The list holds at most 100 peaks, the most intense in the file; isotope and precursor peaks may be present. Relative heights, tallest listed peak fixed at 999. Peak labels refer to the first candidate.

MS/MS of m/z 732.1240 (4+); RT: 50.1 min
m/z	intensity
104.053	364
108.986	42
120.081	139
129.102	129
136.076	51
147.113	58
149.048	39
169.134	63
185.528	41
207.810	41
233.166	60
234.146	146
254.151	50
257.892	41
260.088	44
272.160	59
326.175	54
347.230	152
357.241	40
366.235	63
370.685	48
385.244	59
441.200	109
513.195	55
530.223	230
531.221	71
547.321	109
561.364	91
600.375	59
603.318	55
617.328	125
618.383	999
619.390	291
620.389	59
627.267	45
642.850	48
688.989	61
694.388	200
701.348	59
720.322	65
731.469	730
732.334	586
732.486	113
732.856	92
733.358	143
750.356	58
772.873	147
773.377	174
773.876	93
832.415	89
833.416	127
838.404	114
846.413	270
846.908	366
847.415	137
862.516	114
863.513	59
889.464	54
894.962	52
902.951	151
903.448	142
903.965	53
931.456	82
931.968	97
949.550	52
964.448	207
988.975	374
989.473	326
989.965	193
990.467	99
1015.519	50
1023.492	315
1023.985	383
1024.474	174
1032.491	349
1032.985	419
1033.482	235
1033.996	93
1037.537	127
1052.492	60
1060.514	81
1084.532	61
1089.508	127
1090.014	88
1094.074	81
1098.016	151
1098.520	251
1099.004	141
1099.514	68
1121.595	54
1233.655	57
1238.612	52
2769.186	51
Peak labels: {"104.05": "immonium M", "120.08": "immonium F", "129.10": "y1-H2O", "136.08": "immonium Y", "147.11": "y1", "234.15": "y2", "254.15": "internal LGT-H2O", "260.09": "internal GDS", "272.16": "internal LGT", "347.23": "y3", "366.24": "y7^2+", "370.69": "b7^2+", "385.24": "internal LGTI", "513.20": "b5-NH3", "530.22": "b5", "561.36": "y5", "600.38": "y6-H2O", "618.38": "y6", "619.39": "y6 iso1", "620.39": "y6 iso2", "627.27": "b6", "772.87": "b13^2+", "773.38": "b13^2+ iso1", "773.88": "b13^2+ iso2", "846.41": "b14^2+", "846.91": "b14^2+ iso1", "847.42": "b14^2+ iso2", "862.52": "y8", "863.51": "y8 iso1", "902.95": "b15^2+", "903.45": "b15^2+ iso1", "931.46": "b16^2+", "949.55": "y9", "988.98": "b17^2+", "989.47": "b17^2+ iso1", "1023.49": "b18-H2O^2+", "1023.99": "b18-H2O^2+ iso1", "1032.49": "b18^2+", "1032.99": "b18^2+ iso1", "1033.48": "b18^2+ iso2", "1089.51": "b19-NH3^2+", "1090.01": "b19-NH3^2+ iso1", "1098.02": "b19^2+", "1098.52": "b19^2+ iso1", "1121.60": "y11"}
Interpretation: DKDGNPLNYERLEFLGDSMLGTIISK
Est. probability: 99%
Modified residues: none
Elemental formula: C128H205N33O43S
Calculated monoisotopic mass: 2924.4590 Da
Precursor mass error: +2.7 ppm
Bond coverage: 15 of 25
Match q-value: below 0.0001
Organism: Cellulophaga lytica
Measured neutral mass: 2924.467 Da
Stretches of unproven order: D1-N5, N8-E13, T22-I23

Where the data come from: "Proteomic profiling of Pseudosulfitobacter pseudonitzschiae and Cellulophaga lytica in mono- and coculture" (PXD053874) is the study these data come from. Species in the dataset: Cellulophaga lytica and Pseudosulfitobacter pseudonitzschiae. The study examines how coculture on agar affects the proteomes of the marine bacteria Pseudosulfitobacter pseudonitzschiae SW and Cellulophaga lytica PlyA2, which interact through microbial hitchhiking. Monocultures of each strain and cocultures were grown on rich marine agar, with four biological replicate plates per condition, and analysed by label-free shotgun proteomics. Recorded for this sample: material: cells from agar colonies; medium: RMAR agar (1.2% agar). The protein sample was treated with trypsin for digestion. Spectra from Orbitrap Exploris 480, fragmentation method HCD.